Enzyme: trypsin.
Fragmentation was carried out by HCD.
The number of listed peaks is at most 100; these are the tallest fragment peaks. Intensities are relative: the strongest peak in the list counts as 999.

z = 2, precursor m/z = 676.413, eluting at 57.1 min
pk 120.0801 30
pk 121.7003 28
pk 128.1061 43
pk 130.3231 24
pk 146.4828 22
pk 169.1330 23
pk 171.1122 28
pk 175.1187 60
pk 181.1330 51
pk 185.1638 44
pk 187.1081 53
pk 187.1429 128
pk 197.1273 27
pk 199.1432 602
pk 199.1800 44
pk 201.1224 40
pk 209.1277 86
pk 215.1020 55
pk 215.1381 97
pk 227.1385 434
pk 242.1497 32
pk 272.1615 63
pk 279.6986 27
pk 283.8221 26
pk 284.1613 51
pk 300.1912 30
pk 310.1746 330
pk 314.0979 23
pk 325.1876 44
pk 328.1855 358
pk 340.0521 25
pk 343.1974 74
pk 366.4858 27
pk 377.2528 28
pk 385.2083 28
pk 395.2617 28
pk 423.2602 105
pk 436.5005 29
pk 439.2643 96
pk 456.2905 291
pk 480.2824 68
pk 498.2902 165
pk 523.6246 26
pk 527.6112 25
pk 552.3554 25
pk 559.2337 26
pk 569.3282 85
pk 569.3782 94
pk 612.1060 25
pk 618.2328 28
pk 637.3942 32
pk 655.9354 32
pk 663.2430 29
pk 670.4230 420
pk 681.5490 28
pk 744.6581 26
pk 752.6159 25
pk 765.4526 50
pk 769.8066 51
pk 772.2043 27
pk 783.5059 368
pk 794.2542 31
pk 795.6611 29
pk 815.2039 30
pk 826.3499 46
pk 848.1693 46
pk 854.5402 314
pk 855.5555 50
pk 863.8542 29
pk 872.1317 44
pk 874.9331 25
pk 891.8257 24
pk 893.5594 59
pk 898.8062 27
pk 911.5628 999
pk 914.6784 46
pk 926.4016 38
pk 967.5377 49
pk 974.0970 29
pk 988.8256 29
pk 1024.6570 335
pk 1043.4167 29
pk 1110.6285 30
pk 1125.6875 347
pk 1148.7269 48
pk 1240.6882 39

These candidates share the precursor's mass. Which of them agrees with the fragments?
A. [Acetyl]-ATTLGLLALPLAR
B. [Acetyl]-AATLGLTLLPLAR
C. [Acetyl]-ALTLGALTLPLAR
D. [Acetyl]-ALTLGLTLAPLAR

[Acetyl]-ALTLGALTLPLAR (C).

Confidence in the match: high
Fragment matches:
mz,ion
175.1187,y_1
456.2905,y_4
569.3782,y_5
670.4230,y_6
783.5059,y_7
854.5402,y_8
911.5628,y_9
1024.6570,y_10
1125.6875,y_11
227.1385,b_2
328.1855,b_3
498.2902,b_5
569.3282,b_6
439.2643,y_4-NH3
893.5594,y_9-H2O
209.1277,b_2-H2O
310.1746,b_3-H2O
423.2602,b_4-H2O
480.2824,b_5-H2O
765.4526,b_8-H2O
199.1432,a_2
300.1912,a_3
171.1122,LG internal
187.1429,LT-CO internal
197.1273,LT-H2O internal
215.1381,LT internal
242.1497,LGA internal
272.1615,TLG internal
343.1974,TLGA internal
395.2617,LPLA internal